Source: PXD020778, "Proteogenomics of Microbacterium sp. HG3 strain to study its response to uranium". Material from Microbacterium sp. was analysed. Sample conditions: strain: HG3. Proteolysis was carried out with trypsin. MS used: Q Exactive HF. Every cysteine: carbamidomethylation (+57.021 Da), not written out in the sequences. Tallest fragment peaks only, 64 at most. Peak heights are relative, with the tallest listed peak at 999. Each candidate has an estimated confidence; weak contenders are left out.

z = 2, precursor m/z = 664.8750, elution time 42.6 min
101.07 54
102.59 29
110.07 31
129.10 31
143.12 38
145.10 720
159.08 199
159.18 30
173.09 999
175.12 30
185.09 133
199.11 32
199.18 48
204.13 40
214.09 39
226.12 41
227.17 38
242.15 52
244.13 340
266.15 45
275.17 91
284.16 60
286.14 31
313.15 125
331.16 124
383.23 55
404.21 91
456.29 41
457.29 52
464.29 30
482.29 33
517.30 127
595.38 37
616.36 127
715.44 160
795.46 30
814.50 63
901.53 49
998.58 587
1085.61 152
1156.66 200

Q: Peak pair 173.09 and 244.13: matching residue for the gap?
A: The spacing of 71.04 matches alanine (A), whose residue mass is 71.04.

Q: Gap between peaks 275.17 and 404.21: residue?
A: The peaks are 129.04 apart, matching glutamate (E) with residue mass 129.04.

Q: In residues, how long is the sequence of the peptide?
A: The peptide has 14 residues.

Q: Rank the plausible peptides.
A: TAASPSVVVIEAGK - near certain, 99%

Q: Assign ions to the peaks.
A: b2 173.09, a2 145.10, y10 998.58, b3 244.13, y12 1156.66, internal AS 159.08, y7 715.44, y11 1085.61, internal SP 185.09, y5 517.30, y6 616.36, b4-H2O 313.15, b4 331.16, y3 275.17, y4 404.21, y8 814.50, internal PSV 284.16, internal PSVV 383.23, y9 901.53, internal PSV-H2O 266.15, b3-H2O 226.12, y2 204.13, internal PSVVVI 595.38, internal PSVVV 482.29, y1-H2O 129.10

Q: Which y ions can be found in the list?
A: y2, y3, y4, y5, y6, y7, y8, y9, y10, y11 and y12.